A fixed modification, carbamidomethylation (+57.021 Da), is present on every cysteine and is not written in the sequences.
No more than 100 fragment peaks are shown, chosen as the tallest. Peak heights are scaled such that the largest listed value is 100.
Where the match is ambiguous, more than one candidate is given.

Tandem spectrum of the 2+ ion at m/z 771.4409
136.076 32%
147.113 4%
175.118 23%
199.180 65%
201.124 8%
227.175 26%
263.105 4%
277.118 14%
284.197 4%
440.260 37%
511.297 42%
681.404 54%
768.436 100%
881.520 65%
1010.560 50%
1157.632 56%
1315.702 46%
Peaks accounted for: {"175.118": "y(1)+", "440.260": "y(4)+", "511.297": "y(5)+", "681.404": "y(7)+", "768.436": "y(8)+", "881.520": "y(9)+", "1010.560": "y(10)+", "1157.632": "y(11)+", "1315.702": "y(13)+", "227.175": "b(2)+", "284.197": "b(3)+", "199.180": "a(2)+", "201.124": "internal LS", "277.118": "internal FE"}
Leading candidate: LLGTFELSGIAPAPR
Posterior probability: 99%
Mods: none | Calculated monoisotopic mass: 1540.8613 Da | Mass error: +3.8 ppm | Bond coverage: 10 of 14 | Measured neutral mass: 1540.867 Da | Stretches of unproven order: G9-I10, P12-P14

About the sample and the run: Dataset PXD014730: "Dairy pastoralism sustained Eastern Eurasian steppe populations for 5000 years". Conditions of this sample: organism: Homo sapiens (ancient); material: dental calculus; extract: demineralized, SP3 protein extraction. The enzyme used for digestion was trypsin. Measured on Q Exactive.